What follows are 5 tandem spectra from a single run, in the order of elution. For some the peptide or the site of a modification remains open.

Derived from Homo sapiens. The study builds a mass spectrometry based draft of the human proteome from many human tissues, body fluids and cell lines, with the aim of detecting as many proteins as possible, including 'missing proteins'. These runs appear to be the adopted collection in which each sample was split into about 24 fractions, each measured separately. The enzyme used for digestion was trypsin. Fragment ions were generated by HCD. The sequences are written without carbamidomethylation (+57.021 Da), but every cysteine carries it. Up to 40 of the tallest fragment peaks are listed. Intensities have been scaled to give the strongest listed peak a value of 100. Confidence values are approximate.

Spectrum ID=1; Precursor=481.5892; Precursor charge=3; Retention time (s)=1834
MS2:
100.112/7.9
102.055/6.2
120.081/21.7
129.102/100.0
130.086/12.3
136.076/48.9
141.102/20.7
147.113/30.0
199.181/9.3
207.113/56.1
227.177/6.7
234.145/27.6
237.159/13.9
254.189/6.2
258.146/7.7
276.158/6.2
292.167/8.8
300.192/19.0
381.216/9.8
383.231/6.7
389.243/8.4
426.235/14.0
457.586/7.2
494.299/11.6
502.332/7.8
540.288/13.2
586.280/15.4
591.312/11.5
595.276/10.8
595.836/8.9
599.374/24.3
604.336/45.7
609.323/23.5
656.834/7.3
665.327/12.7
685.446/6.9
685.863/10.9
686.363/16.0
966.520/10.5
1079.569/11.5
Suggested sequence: AYKLDNKDLFSK as its M+1 isotope [90%]
Modified residues: none
Chemical formula: C66H104N16O20
Order not shown by the fragments: L4-D5, N6-K7
Assigned peaks: 147.113: y1 +K, 234.145: y2 +S, 381.216: y3 +F, 494.299: y4 +L, 609.323: y5 +D, 426.235: y7²⁺ +NK, 1079.569: y9 +LD, 540.288: y9²⁺, 604.336: y10²⁺ +K, 685.863: y11²⁺ +Y, 591.312: b5, 129.102: y1-H2O, 130.086: y1-NH3, 207.113: a2, 292.167: int YK, 120.081: imm F, 136.076: imm Y, 686.363: y11²⁺ iso1

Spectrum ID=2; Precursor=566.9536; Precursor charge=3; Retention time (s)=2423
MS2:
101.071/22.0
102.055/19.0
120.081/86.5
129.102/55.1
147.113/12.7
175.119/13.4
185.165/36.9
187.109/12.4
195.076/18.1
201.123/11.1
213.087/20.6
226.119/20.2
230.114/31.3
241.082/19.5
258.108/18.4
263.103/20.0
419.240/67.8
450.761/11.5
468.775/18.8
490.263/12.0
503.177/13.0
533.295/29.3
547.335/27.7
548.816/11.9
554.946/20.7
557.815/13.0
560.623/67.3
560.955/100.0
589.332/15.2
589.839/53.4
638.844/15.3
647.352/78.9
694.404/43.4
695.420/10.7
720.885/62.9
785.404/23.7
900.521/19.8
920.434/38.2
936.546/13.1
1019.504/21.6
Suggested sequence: Q(deam)EFDLENKFKPFR [85%]; else QEFDLENKFKPFR as its M+1 isotope [15%]
Modified residues: deamidation on Q1
Chemical formula: C79H115N19O23
Order not shown by the fragments: N7-K8, P11-F12
Assigned peaks (first sequence): 175.119: y1 +R, 419.240: y3 +PF, 547.335: y4 +K, 694.404: y5 +F, 936.546: y7 +NK, 468.775: y7²⁺, 533.295: y8²⁺ +E, 589.839: y9²⁺ +L, 647.352: y10²⁺ +D, 720.885: y11²⁺ +F, 785.404: y12²⁺ +E, 638.844: y10-NH3²⁺, 241.082: b2-H2O, 503.177: b4-H2O, 102.055: a1, 560.955: prec-H2O³⁺, 263.103: int FD, 120.081: imm F

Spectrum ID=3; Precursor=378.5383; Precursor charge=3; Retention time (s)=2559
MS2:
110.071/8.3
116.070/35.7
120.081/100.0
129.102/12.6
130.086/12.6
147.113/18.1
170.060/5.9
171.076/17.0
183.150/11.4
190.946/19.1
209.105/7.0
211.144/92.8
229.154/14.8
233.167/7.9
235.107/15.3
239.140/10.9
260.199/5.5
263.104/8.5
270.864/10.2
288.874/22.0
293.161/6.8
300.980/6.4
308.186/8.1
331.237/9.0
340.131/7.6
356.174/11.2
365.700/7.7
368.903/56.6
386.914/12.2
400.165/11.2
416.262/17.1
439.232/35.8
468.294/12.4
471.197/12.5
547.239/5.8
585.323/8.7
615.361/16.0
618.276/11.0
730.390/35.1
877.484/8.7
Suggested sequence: (ac)-TIFDFHAIK [99%]
Modified residues: acetylation on the N-terminus
Chemical formula: C55H80N12O14
Order not shown by the fragments: T1-I2
Assigned peaks: 147.113: y1 +K, 260.199: y2 +I, 331.237: y3 +A, 468.294: y4 +H, 615.361: y5 +F, 308.186: y5²⁺, 730.390: y6 +D, 365.700: y6²⁺, 439.232: y7²⁺ +F, 129.102: y1-H2O, 130.086: y1-NH3, 239.140: b2-H2O, 116.070: a1, 229.154: a2, 209.105: int HA, 235.107: int FD-CO, 263.104: int FD, 356.174: int FHA, 400.165: int DFH, 471.197: int DFHA, 110.071: imm H, 120.081: imm F

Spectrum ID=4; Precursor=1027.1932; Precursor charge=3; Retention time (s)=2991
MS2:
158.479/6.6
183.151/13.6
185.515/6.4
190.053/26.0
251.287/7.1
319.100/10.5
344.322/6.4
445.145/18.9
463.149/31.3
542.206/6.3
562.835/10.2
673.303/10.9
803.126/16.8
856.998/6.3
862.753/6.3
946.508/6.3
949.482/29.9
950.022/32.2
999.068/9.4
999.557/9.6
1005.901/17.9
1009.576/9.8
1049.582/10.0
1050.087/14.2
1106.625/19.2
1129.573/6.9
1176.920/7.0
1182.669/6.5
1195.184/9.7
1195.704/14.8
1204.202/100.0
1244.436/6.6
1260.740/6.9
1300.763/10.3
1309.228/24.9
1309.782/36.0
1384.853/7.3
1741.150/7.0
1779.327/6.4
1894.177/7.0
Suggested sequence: (ac)-M(ox)EGSPIPVLTVPTAPYEDQRPAGGGGLRR [60%]; else other [40%]
Assigned peaks: 949.482: y18²⁺, 1309.228: y25²⁺, 190.053: b1 +(ac)-M(ox), 319.100: b2 +E, 463.149: b4 +GS, 445.145: b4-H2O

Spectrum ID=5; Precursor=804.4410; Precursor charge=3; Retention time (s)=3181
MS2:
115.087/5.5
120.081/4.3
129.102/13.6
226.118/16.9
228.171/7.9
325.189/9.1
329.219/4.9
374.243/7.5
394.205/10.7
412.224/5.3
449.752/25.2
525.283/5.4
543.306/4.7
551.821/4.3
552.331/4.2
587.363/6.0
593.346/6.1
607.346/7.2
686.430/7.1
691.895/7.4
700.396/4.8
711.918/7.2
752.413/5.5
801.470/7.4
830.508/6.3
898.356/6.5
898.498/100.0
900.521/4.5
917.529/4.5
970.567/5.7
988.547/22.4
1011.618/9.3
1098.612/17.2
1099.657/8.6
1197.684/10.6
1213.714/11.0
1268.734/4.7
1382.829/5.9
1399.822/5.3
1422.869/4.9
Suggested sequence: VKTPSFGISAPQ(deam)VSIPDVNVNLK [55%]; else VKTPSFGISAPQVSIPDVNVNLK as its M+1 isotope [35%]
Assigned peaks (first sequence): 374.243: y3 +NLK, 686.430: y6 +VNV, 898.498: y8 +PD, 449.752: y8²⁺, 1098.612: y10 +SI, 1197.684: y11 +V, 228.171: b2 +VK, 329.219: b3 +T, 988.547: b10, 543.306: b11²⁺ +P, 129.102: y1-H2O, 120.081: imm F